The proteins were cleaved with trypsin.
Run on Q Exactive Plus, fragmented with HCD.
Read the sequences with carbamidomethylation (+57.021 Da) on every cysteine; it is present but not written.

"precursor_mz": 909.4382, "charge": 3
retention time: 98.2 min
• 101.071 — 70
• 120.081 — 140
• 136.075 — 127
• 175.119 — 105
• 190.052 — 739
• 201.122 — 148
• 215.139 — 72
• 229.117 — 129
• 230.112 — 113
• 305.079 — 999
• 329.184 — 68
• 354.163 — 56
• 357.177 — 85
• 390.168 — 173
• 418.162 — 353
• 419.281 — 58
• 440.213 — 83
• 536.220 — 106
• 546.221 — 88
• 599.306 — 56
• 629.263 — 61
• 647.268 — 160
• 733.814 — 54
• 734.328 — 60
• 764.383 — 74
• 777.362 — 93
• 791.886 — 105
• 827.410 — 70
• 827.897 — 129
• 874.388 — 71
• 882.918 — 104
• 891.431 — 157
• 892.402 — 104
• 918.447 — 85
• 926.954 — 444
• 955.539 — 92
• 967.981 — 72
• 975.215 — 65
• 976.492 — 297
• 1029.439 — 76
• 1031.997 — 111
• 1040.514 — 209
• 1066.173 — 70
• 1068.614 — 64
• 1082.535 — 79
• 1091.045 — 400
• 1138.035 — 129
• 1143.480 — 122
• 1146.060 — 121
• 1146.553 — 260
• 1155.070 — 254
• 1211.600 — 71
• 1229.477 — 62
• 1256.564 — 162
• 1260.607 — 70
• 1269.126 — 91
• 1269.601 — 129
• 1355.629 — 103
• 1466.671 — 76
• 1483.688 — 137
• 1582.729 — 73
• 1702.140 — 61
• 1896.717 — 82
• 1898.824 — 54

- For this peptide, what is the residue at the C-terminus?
  Residue: arginine (R).

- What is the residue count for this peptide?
  Length: 23 residues.

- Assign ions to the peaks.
    175.119 y1 +R
  536.220 y4 +SCN
  777.362 y6 +LQ
  892.402 y7 +D
  1029.439 y8 +H
  1143.480 y9 +N
  1256.564 y10 +L
  1355.629 y11 +V
  1483.688 y12 +Q
  791.886 y13²⁺ +V
  827.410 y14²⁺ +A
  891.431 y15²⁺ +Q
  926.954 y16²⁺ +A
  976.492 y17²⁺ +V
  1040.514 y18²⁺ +Q
  1091.045 y19²⁺ +T
  1155.070 y20²⁺ +Q
  1211.600 y21²⁺ +L
  1269.126 y22²⁺ +D
  190.052 b1 +[+42.0106]-M[+15.9949]
  305.079 b2 +D
  418.162 b3 +L
  546.221 b4 +Q
  647.268 b5 +T
  874.388 b7 +QV
  1031.997 b18²⁺
  1466.671 y12-NH3
  882.918 y15-NH3²⁺
  918.447 y16-NH3²⁺
  967.981 y17-NH3²⁺
  1082.535 y19-NH3²⁺
  1146.060 y20-H2O²⁺
  1146.553 y20-NH3²⁺
  1260.607 y22-NH3²⁺
  354.163 b3-CH4SO
  629.263 b5-H2O
  390.168 a3
  201.122 internal DL-CO
  229.117 internal DL
  230.112 internal QT
  357.177 internal DLQ
  101.071 immonium Q

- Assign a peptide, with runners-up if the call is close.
  [+42.0106]-M[+15.9949]DLQTQVAQAVQVLNHDLQSCNR - 0.99

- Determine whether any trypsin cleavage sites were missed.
  Count: 0.

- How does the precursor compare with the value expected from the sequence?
  The mass error is +0.6 ppm, as the calculated m/z is 909.4377.

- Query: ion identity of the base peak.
  Peak at m/z 305.079, assigned b2: the first 2 residues (MD), charge 1+.

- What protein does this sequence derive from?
  Exportin-1/Importin-beta-like domain-containing protein (AXG93_812s1210, A0A176W0B0), residues 1 to 23.